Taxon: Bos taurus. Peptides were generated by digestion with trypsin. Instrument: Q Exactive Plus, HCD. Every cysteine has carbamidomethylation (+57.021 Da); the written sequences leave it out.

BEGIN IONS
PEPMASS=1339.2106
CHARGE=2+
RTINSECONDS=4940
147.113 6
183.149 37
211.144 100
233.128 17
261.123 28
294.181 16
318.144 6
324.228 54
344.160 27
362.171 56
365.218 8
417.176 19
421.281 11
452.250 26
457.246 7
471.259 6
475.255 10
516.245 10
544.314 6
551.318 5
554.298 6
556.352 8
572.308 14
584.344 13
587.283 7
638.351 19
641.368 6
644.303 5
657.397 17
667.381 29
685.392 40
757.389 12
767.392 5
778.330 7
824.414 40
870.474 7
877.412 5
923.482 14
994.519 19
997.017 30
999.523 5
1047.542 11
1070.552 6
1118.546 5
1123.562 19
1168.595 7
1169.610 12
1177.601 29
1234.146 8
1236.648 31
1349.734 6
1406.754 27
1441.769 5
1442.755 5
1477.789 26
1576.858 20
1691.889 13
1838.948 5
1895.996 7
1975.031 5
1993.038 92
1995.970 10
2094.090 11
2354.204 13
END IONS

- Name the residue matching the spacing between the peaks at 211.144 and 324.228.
  The step is 113.084; leucine or isoleucine (L/I) has residue mass 113.084 and matches it.

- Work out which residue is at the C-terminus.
  K, lysine.

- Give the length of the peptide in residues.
  Residue count: 26.

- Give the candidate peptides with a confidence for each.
  1. PLLPYTPGFDVAGIIEAVGESVSAFK (prob. 99%)

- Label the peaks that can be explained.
  147.11 -> y1, 183.15 -> a2, 211.14 -> b2, 233.13 -> PY-CO internal, 261.12 -> PY internal, 294.18 -> y2, 324.23 -> b3, 344.16 -> PYT-H2O internal, 362.17 -> PYT internal, 365.22 -> y3, 417.18 -> PGFD internal, 421.28 -> b4, 452.25 -> y4, 475.26 -> LPYT internal, 516.25 -> PYTPG internal, 551.32 -> y5, 556.35 -> a5, 584.34 -> b5, 587.28 -> PGFDVA internal, 638.35 -> y6, 657.40 -> a6, 667.38 -> b6-H2O, 685.39 -> b6, 767.39 -> y7, 824.41 -> y8, 923.48 -> y9, 994.52 -> y10, 997.02 -> y20^2+, 1047.54 -> y21^2+, 1123.56 -> y11, 1168.60 -> y23-H2O^2+, 1177.60 -> y23^2+, 1234.15 -> y24^2+, 1236.65 -> y12, 1349.73 -> y13, 1406.75 -> y14, 1441.77 -> b14, 1477.79 -> y15, 1576.86 -> y16, 1691.89 -> y17, 1838.95 -> y18, 1975.03 -> y20-H2O, 1993.04 -> y20, 2094.09 -> y21, 2354.20 -> y23

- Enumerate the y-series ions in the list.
  y1, y2, y3, y4, y5, y6, y7, y8, y9, y10, y11, y12, y13, y14, y15, y16, y17, y18, y20, y21, y23 and y24.

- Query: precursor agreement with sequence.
  Since the calculated m/z is 1339.2098, the error works out to +0.6 ppm.